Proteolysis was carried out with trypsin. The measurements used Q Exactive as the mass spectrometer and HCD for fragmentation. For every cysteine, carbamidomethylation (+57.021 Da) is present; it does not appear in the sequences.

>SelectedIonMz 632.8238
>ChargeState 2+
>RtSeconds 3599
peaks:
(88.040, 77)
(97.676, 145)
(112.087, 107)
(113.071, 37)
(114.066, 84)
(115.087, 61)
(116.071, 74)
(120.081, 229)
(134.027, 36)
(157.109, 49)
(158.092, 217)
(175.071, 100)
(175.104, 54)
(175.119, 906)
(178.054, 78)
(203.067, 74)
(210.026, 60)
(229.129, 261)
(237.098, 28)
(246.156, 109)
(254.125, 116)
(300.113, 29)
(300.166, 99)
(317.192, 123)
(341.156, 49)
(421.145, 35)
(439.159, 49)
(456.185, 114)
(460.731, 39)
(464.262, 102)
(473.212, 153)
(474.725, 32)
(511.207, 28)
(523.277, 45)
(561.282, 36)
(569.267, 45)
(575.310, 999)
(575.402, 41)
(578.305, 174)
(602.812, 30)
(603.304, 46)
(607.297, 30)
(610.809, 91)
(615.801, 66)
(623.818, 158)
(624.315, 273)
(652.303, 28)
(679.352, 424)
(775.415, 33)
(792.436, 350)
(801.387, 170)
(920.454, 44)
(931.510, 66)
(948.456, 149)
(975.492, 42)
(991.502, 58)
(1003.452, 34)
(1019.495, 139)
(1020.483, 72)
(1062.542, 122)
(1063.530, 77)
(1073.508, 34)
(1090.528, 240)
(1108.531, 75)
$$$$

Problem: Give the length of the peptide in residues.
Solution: 11 residues long.

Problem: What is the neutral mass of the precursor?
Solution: Neutral mass = 2 × (m/z − 1.00728) = 1263.633 Da.

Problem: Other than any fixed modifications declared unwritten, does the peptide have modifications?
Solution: No, none to report.

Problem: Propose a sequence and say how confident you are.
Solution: DSNRLTNFAAR
Assignment confidence: very strong

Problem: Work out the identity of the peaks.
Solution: 175.119 y(1)+, 246.156 y(2)+, 317.192 y(3)+, 464.262 y(4)+, 578.305 y(5)+, 679.352 y(6)+, 792.436 y(7)+, 575.310 y(10)++, 203.067 b(2)+, 473.212 b(4)+, 801.387 b(7)+, 948.456 b(8)+, 1019.495 b(9)+, 1090.528 b(10)+, 157.109 y(1)-H2O+, 158.092 y(1)-NH3+, 229.129 y(2)-NH3+, 300.166 y(3)-NH3+, 561.282 y(5)-NH3+, 775.415 y(7)-NH3+, 931.510 y(8)-NH3+, 523.277 y(9)-NH3++, 456.185 b(4)-NH3+, 569.267 b(5)-NH3+, 1073.508 b(10)-NH3+, 88.040 a(1)+, 175.071 a(2)+, 920.454 a(8)+, 991.502 a(9)+, 623.818 precursor-H2O++, 624.315 precursor-NH3++, 112.087 immonium R-NH3, 120.081 immonium F